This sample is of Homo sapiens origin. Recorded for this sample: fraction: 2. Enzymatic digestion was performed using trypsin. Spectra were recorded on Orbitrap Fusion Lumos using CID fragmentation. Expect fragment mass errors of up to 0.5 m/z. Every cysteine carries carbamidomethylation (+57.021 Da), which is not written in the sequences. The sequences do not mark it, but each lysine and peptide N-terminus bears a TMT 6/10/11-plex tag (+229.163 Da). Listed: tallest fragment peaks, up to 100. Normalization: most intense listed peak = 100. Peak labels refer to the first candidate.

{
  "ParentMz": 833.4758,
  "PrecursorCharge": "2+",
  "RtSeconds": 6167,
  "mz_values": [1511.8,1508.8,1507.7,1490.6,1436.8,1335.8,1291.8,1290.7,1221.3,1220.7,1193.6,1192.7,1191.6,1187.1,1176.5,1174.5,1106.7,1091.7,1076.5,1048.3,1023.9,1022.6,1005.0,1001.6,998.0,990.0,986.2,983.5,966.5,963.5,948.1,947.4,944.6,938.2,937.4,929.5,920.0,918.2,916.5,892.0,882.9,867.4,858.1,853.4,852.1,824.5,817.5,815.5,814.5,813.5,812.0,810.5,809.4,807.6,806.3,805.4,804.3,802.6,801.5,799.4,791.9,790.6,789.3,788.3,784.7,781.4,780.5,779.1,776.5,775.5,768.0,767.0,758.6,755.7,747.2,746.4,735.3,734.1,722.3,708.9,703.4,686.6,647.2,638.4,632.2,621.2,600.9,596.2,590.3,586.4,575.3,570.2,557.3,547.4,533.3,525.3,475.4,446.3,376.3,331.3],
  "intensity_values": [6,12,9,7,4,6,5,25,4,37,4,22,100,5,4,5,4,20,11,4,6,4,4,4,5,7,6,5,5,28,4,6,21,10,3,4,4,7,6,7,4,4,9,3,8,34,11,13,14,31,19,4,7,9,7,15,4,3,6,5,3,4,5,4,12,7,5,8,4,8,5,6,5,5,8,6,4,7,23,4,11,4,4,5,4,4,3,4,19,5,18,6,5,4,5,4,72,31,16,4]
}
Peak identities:
  331.3 b1
  376.3 y1
  446.3 b2
  475.4 y2
  547.4 a3
  557.3 b3-H2O
  575.3 b3
  590.3 y3
  703.4 y4
  722.3 b4
  813.5 y5-H2O
  817.5 b5-H2O
  824.5 p-H2O++
  944.6 y6
  963.5 b6
  1076.5 b7
  1091.7 y7
  1174.5 b8-NH3
  1191.6 b8
  1192.7 b8 M+1
  1220.7 y8
  1290.7 b9
  1291.8 b9 M+1
  1335.8 y9
Sequences that fit: {"TDEFLQLDVK": "99%"}
Mass error: -1.2 ppm
Explained intensity: 55%
Backbone bonds with an ion: 8 of 9
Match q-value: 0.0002
Neutral mass: 1664.937 Da
Residues the ladder does not order: L5-Q6